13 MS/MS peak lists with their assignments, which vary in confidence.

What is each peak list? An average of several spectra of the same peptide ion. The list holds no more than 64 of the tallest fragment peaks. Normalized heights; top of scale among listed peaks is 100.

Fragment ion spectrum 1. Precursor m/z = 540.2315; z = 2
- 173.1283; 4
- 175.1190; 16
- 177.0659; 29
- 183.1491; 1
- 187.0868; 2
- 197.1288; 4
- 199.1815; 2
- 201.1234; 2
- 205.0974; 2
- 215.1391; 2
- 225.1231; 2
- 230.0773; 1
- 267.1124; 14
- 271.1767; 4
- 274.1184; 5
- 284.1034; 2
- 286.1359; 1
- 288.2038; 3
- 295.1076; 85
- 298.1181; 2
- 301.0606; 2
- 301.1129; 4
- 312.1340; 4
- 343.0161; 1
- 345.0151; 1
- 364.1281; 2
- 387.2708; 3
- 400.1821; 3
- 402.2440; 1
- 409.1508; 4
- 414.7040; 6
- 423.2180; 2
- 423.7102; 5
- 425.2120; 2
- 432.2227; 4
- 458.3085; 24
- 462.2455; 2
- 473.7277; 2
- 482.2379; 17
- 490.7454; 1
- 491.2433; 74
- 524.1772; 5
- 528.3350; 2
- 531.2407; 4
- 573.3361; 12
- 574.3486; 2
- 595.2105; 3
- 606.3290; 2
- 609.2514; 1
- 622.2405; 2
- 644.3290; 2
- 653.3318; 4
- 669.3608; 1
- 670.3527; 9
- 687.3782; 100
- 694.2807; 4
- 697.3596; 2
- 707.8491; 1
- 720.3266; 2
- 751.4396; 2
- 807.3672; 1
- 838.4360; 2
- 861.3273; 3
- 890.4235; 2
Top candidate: S[Phospho]LEQYFGR (moderate) or SLEQY[Phospho]FGR (very weak)
Ion assignments under the best match:
491.24	parent-H3PO4^2
175.12	y1
670.35	y5
531.24	parent-H2O^2
400.18	y6^2
807.37	b7-H3PO4

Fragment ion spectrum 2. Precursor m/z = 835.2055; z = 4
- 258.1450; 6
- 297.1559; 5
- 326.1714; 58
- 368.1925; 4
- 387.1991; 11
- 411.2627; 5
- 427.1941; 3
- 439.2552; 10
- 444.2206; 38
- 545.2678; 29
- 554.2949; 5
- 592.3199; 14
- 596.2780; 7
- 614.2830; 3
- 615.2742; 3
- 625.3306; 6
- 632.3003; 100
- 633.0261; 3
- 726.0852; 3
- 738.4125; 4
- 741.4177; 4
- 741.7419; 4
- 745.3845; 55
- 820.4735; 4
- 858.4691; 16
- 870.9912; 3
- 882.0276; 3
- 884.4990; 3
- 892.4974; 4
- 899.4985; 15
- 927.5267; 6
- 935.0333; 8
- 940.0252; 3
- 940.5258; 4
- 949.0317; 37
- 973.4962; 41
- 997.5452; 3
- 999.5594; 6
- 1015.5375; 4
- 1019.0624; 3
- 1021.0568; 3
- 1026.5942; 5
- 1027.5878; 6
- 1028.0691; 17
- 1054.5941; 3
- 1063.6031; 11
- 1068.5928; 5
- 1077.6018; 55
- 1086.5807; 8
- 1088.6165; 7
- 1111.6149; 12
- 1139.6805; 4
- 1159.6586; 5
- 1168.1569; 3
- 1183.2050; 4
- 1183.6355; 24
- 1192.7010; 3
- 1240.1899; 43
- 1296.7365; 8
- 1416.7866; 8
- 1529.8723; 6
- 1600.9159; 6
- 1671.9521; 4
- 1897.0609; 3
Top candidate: SGLPQAALN[Deamidated]YIKRIEELTGVPIDIISTGPDR (strong)
Ion assignments:
632.30	y6
326.17	int(PID)
745.38	y7
973.50	y9
444.22	y4
545.27	y5
1183.64	y11
858.47	y8
592.32	y11^2
387.20	y3
439.26	int(PIDI)
1086.58	y10
625.33	b7
258.15	b3
297.16	int(PQA)
554.29	b6
940.53	b17-H2O^2
738.41	b8
368.19	int(PQAA)
427.19	y4-NH3
615.27	y6-NH3

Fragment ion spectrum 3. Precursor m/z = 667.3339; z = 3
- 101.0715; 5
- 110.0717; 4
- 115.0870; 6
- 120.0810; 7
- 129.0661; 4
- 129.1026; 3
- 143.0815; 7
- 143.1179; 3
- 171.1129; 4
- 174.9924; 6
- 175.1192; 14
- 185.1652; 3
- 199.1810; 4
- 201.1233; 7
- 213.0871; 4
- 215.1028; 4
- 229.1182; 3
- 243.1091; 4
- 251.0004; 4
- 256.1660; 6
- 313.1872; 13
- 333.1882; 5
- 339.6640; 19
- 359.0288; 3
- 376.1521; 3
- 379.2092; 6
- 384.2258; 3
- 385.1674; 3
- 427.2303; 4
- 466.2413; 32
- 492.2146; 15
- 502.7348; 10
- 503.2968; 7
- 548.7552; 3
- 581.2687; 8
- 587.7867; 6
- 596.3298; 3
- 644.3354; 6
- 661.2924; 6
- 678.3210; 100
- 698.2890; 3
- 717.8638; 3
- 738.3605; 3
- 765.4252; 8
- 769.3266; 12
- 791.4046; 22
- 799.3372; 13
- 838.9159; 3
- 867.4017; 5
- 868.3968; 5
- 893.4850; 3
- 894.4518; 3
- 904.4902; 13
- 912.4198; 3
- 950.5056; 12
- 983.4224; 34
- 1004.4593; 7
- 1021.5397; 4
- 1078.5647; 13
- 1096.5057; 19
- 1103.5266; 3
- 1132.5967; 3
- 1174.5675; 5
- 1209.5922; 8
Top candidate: SPHFNDAVDILIPDYQR (very strong)
Ion assignments:
678.32	y5
983.42	b9
466.24	y3
791.40	y6
1096.51	b10
339.66	y5^2
492.21	b9^2
175.12	y1
904.49	y7
769.33	b7
1209.59	b11
581.27	y4
120.08	Imm-F
201.12	int(DI-CO)
661.29	y5-NH3
868.40	b8
101.07	Imm-Q
110.07	Imm-H
213.09	int(PD)
171.11	int(AV)
215.10	int(VD)
548.76	b10^2
229.12	int(DI)
698.29	b6
385.17	b7^2
376.15	int(PDY)
143.12	int(AV-CO)
1132.60	y9

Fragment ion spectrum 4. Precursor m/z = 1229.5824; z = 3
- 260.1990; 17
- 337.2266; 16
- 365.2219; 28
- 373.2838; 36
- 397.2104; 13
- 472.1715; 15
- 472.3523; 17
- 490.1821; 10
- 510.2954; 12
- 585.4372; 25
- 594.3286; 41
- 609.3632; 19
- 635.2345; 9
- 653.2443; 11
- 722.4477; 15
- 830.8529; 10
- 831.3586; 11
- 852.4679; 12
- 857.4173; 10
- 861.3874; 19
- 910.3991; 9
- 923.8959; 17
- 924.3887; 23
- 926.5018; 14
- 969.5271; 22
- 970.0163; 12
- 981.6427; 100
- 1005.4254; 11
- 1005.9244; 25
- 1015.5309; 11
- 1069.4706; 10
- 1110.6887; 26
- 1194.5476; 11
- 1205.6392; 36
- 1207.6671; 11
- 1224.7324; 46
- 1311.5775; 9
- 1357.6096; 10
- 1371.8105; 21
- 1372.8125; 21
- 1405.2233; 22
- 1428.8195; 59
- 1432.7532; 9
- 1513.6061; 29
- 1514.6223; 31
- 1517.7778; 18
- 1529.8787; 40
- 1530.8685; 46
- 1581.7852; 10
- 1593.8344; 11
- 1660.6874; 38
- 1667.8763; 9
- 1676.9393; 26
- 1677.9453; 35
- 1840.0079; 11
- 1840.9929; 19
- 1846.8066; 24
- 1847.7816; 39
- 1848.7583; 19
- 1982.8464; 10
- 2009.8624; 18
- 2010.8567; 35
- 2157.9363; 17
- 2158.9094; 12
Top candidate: SADSEYPYRQN[Deamidated]SDFWYFTGFNEPEAVLVLIK (very strong)
Ion assignments:
981.64	y9
1428.82	y13
1224.73	y11
1530.87	y14 13C
1529.88	y14
1847.78	b15
373.28	y3
2010.86	b16
1677.95	y15 13C
1514.62	b13
1676.94	y15
1110.69	y10
585.44	y5
1005.92	b16^2
924.39	b15^2
1371.81	y12
1372.81	y12 13C
1848.76	b15 13C
1840.99	y16 13C
609.36	int(PEAVLV)
1517.78	y25^2
2157.94	b17
472.35	y4
260.20	y2
472.17	b5-H2O
397.21	int(PEAV)
2158.91	b17 13C
510.30	int(PEAVL)
831.36	b14^2
1840.01	y16
653.24	b6
490.18	b5
1069.47	b9
1982.85	a16
635.23	b6-H2O

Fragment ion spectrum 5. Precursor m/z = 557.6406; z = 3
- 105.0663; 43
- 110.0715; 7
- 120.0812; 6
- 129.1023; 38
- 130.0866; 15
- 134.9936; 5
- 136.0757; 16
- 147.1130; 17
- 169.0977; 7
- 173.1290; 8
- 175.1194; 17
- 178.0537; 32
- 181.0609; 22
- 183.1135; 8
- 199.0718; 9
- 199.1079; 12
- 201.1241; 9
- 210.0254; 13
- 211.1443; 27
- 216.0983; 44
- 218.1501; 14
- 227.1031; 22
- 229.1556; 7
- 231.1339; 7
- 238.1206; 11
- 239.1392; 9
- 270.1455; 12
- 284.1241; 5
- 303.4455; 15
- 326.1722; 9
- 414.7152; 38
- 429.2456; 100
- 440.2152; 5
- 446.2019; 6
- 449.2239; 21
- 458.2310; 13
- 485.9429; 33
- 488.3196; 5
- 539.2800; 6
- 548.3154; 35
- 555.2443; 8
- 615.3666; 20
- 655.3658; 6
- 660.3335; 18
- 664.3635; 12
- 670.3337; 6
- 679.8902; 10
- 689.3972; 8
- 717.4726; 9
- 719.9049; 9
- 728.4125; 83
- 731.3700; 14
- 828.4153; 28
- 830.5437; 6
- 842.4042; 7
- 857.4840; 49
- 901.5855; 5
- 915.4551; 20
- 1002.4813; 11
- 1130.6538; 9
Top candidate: SQPEVNDAITKAAKAK (very strong)
Ion assignments:
728.41	y14^2
216.10	b2
129.10	y1-H2O
485.94	y14^3
615.37	y12^2
147.11	y1
130.09	y1-NH3
218.15	y2
679.89	y13^2
199.07	b2-NH3
1130.65	y11
326.17	int(PEV)
719.90	y14-NH3^2
201.12	y2-NH3
555.24	int(PEVND)
830.54	y8
901.59	y9
488.32	y5
440.22	int(PEVN)

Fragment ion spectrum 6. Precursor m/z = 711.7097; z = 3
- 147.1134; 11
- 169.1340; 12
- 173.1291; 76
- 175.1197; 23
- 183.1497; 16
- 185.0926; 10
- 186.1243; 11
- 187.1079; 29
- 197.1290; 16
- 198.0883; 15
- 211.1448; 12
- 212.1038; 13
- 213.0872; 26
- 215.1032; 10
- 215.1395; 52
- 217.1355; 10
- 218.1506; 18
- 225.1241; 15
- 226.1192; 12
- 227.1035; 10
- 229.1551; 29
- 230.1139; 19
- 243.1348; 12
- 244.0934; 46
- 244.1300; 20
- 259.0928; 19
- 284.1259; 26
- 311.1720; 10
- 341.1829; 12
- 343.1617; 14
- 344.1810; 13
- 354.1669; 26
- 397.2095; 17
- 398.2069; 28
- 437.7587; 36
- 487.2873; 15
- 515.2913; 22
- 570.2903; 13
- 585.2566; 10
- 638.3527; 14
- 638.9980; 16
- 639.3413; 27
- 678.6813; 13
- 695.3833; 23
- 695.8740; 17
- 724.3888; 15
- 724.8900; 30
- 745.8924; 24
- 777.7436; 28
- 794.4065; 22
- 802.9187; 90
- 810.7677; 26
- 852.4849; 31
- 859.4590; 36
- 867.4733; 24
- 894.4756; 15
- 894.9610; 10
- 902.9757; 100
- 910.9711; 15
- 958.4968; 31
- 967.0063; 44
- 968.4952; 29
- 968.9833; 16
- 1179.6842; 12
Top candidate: SLQSINTSLEADLREVTTR (strong)
Ion assignments:
902.98	y16^2
802.92	y14^2
173.13	a2
967.01	y17^2
859.46	y15^2
437.76	y7^2
958.50	y17-NH3^2
398.21	b4-H2O
745.89	y13^2
175.12	y1
794.41	y14-NH3^2
311.17	b3-H2O

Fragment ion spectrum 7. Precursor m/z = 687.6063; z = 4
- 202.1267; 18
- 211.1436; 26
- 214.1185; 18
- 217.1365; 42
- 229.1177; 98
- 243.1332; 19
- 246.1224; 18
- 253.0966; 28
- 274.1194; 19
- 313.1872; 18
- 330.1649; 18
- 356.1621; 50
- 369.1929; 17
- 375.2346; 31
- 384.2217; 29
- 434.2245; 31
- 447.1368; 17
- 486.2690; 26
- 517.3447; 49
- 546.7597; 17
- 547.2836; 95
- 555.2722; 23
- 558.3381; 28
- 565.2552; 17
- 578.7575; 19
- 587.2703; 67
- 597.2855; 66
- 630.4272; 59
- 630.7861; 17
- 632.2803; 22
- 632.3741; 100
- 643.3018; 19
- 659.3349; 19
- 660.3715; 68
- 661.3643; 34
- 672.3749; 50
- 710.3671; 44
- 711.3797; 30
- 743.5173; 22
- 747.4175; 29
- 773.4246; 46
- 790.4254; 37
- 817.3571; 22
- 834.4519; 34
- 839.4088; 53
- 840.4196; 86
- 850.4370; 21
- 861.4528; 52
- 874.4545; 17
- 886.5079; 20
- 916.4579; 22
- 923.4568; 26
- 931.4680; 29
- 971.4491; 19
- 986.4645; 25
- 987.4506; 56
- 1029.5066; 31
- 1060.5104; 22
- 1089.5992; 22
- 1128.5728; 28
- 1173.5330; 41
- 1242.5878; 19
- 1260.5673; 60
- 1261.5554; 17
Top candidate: SLSAQYEHTIVVTDNGC[Carbamidomethyl]EILTLRK (weak)
Ion assignments:
630.43	y5
517.34	y4
710.37	y12^2
743.52	y6
1089.60	y9

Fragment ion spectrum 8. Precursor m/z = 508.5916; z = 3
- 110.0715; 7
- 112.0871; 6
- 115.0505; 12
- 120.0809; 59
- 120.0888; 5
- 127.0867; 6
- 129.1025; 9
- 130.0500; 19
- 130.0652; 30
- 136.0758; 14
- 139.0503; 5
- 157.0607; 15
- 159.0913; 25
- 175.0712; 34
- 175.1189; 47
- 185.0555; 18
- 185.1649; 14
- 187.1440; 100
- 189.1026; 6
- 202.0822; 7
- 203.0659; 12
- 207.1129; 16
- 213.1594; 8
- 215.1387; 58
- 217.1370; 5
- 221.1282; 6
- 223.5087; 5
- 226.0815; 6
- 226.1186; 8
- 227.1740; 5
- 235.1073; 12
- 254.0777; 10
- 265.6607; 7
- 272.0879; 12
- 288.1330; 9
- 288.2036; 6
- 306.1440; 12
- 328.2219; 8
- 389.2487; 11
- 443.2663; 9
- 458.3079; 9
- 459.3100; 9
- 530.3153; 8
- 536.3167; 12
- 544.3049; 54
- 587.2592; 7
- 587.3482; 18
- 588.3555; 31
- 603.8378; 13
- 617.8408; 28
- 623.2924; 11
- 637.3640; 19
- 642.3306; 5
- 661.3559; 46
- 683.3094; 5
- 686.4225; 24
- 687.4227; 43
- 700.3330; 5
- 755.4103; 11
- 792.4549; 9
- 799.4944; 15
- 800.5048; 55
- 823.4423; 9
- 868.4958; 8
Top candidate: SN[Deamidated]DNRIWTFTLR (very strong)
Ion assignments:
120.08	Imm-F
175.12	y1
661.36	y10^2
175.07	a2
159.09	Imm-W
637.36	y5
185.06	b2-H2O
603.84	y9^2
203.07	b2
536.32	y4
389.25	y3
823.44	y6
112.09	Imm-R-NH3
288.20	y2
683.31	b6-H2O

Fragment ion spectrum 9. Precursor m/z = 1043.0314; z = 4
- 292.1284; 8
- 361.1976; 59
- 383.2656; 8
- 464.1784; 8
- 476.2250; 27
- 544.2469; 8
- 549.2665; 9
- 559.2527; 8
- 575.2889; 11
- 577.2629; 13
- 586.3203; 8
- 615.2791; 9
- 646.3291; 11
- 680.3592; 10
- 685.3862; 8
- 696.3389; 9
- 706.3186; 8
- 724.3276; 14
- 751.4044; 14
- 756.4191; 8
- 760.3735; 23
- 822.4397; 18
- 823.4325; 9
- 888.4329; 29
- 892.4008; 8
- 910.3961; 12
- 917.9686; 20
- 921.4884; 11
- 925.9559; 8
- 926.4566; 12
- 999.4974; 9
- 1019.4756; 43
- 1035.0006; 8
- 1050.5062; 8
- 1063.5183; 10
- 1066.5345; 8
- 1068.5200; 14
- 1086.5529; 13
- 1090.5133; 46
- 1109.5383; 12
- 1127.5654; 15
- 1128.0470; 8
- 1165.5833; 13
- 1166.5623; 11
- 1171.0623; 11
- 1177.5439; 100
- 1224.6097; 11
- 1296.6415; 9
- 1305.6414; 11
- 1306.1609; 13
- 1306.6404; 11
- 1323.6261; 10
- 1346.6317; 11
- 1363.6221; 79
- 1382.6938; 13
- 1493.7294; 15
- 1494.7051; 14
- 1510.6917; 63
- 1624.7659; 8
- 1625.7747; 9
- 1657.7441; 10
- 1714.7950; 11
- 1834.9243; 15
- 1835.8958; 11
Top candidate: SKGVDVVAYANQDLVYSDLAAGRLDAALQDEVAASEGFLK (strong)
Ion assignments:
1090.51	b21^2
1019.48	b19^2
822.44	y8
1493.73	b29-H2O^2
751.40	y7
1306.16	y25^2 13C
1165.58	y11
1086.55	b11-H2O
575.29	y5-H2O
1305.64	y25^2
1346.63	b26^2
921.49	y9
680.36	y6
823.43	y16-H2O^2
1625.77	y31^2
1296.64	y25-H2O^2
1066.53	y21^2
1050.51	y10
756.42	b8
586.32	b6
685.39	b7
1624.77	b31^2
544.25	b11-NH3^2

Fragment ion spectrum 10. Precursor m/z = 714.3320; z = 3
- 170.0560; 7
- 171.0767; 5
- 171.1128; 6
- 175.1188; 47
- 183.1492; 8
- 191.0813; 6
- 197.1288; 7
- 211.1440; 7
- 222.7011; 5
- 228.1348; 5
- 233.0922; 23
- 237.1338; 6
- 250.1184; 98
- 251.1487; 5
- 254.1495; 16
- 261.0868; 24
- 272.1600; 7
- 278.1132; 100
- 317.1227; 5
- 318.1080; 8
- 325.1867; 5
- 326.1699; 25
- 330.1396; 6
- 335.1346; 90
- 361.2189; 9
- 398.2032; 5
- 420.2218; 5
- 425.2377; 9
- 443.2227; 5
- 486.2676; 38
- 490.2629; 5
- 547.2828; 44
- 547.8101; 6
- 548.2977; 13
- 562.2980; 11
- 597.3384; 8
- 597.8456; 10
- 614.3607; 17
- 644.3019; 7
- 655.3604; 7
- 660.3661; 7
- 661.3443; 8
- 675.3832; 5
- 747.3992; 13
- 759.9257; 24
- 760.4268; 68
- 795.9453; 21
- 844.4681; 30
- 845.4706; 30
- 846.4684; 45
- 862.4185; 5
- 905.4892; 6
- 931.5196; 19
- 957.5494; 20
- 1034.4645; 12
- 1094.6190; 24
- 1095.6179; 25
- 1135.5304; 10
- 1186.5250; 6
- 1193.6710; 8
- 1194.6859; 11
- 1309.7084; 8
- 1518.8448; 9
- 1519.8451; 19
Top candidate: SGAN[Deamidated]IAFIAC[Carbamidomethyl]TGDDSIGESVR (very strong)
Ion assignments:
175.12	y1
547.28	y5
747.40	y7
1034.46	y10
1135.53	y11
361.22	y3
660.37	y6
644.30	b7-H2O
862.42	y8
490.26	y4

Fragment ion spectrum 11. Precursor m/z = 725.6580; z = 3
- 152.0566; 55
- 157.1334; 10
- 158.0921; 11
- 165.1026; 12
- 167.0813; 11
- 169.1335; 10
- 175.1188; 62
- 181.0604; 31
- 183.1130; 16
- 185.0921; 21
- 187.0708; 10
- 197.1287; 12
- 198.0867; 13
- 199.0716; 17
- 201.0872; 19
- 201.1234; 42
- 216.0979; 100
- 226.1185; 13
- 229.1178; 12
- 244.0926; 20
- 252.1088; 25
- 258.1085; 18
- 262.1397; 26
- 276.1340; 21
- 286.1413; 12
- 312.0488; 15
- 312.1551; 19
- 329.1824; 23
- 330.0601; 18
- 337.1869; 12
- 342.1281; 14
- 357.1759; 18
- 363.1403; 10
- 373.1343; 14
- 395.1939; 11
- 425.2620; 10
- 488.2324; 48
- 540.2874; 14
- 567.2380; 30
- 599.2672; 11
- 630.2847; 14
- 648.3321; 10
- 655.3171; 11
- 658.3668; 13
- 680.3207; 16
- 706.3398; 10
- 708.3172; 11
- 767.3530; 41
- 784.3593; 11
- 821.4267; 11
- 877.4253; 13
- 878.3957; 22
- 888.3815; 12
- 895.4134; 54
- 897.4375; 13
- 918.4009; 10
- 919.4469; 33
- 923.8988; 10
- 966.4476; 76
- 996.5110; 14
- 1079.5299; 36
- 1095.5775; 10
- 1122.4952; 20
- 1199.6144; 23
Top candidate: SQLAC[Carbamidomethyl]GN[Deamidated]LAHGFAAC[Carbamidomethyl]QPEDK (strong)
Ion assignments:
216.10	b2
488.23	y4
262.14	y2
329.18	b3
276.13	int(GFA)
1122.50	y10
312.16	b3-NH3
357.18	int(GN[Deamidated]LA)
199.07	b2-NH3
342.13	int(PED)
630.28	y11^2
198.09	b2-H2O
888.38	y16^2
286.14	int(GN[Deamidated]L)
599.27	b6-H2O
918.40	y8
923.90	y17^2

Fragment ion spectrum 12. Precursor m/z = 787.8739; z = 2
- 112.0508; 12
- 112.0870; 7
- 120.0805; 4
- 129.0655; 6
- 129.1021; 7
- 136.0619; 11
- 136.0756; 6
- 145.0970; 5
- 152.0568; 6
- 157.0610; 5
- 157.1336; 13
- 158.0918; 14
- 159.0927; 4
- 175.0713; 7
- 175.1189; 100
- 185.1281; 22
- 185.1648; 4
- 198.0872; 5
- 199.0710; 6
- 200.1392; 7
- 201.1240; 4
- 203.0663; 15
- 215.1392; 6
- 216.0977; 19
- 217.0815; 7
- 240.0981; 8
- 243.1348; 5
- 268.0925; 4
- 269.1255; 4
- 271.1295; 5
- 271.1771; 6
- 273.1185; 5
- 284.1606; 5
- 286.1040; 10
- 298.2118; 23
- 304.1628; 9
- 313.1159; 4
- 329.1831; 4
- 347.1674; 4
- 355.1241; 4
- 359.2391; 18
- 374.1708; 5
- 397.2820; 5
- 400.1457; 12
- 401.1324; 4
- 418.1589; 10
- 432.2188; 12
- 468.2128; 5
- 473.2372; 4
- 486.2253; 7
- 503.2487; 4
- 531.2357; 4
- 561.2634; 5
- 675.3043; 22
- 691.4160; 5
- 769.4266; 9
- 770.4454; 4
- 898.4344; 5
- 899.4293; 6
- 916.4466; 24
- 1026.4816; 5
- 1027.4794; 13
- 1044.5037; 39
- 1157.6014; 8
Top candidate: SDTNIQQLNEQER (very strong)
Ion assignments:
175.12	y1
1044.50	y8
916.45	y7
675.30	y5
216.10	int(TN)
203.07	b2
158.09	y1-NH3
1027.48	y8-NH3
432.22	y3
400.15	b4-H2O
286.10	b3-H2O
418.16	b4
304.16	y2
1157.60	y9
175.07	a2
217.08	int(DT)
112.09	Imm-R-NH3
199.07	int(DT-H2O)
899.43	y7-NH3
561.26	y4
1026.48	y8-H2O
898.43	y7-H2O
198.09	int(TN-H2O)
531.24	b5
503.25	a5
401.13	b4-NH3
329.18	int(TNI)
159.09	y1-NH3 13C

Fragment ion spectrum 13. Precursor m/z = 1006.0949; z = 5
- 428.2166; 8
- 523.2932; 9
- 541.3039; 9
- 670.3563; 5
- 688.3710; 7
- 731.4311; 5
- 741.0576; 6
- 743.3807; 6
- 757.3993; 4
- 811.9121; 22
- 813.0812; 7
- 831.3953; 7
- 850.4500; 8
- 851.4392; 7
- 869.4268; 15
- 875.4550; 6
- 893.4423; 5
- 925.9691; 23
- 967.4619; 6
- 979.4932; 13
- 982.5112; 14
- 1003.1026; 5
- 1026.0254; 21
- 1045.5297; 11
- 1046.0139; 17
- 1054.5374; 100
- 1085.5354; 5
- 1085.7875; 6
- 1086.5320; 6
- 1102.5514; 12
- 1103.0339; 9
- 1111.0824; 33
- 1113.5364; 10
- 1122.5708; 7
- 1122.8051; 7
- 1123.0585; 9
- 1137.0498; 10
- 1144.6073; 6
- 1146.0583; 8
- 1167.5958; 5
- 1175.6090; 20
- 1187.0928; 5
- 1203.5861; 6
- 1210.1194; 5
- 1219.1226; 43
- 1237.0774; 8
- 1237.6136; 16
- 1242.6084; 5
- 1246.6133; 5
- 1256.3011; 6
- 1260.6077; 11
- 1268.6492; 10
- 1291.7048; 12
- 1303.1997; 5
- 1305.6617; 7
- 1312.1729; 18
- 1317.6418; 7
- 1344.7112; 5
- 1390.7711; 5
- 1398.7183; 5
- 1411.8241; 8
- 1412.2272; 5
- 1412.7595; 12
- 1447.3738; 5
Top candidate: SPVGC[Carbamidomethyl]LFYDFFGGN[Deamidated]TLKADVSISVTELGSLLDHTGPHLEAEEYIAR (weak)
Ion assignments:
1054.54	y19^2
1111.08	y20^2
925.97	y16^2
811.91	y14^2
1026.03	y18^2
1175.61	y21^2
1046.01	y19-H2O^2 13C
869.43	y15^2
982.51	y17^2
1045.53	y19-H2O^2
851.44	y7
743.38	y13^2
741.06	y20^3
1086.53	b20-H2O^2

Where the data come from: Species of origin: Escherichia coli. Fragmented using HCD.